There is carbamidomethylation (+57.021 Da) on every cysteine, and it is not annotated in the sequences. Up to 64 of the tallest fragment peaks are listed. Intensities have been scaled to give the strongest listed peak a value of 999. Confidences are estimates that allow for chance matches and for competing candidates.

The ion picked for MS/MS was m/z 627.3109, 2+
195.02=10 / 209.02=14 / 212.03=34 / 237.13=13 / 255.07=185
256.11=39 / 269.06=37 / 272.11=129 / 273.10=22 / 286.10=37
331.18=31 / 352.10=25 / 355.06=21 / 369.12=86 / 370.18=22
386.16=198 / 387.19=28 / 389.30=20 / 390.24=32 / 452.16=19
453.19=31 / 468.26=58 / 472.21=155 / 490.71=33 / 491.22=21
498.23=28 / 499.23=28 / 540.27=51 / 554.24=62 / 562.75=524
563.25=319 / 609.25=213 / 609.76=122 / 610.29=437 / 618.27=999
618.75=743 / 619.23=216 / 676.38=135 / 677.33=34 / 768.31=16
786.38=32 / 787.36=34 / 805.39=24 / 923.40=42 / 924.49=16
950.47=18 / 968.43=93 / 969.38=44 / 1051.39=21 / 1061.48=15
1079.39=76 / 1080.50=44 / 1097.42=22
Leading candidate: ERYEAHHGVR (confidence 99%)
Modifications: none; Monoisotopic mass: 1252.6061 Da; Matched intensity: 40%; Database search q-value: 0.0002; From protein: Chaperone protein ClpB (clpB, A0A1E7YLA4); Precursor neutral mass: 1252.607 Da; Order not fixed by the main ion series: A5-H6, G8-V9
Identified fragments:
ion	m/z
y3+	331.18
y4+	468.26
y6+	676.38
y7+	805.39
y8+	968.43
y9++	562.75
b2+	286.10
b6+	786.38
b7+	923.40
b9+	1079.39
y7-H2O+	787.36
y8-H2O+	950.47
b2-NH3+	269.06
b6-H2O+	768.31
b9-H2O+	1061.48
p-H2O++	618.27
y6+ 13C	677.33
b7+ 13C	924.49
y8+ 13C	969.38
b9+ 13C	1080.50

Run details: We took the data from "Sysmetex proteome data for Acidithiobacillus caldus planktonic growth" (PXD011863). The sample comes from Acidithiobacillus caldus. Recorded for this sample: material: planktonic cells. The digest was prepared with trypsin. The experiment used LTQ Orbitrap Elite as its mass spectrometer. The fragment scans are low resolution (about ±0.5 m/z).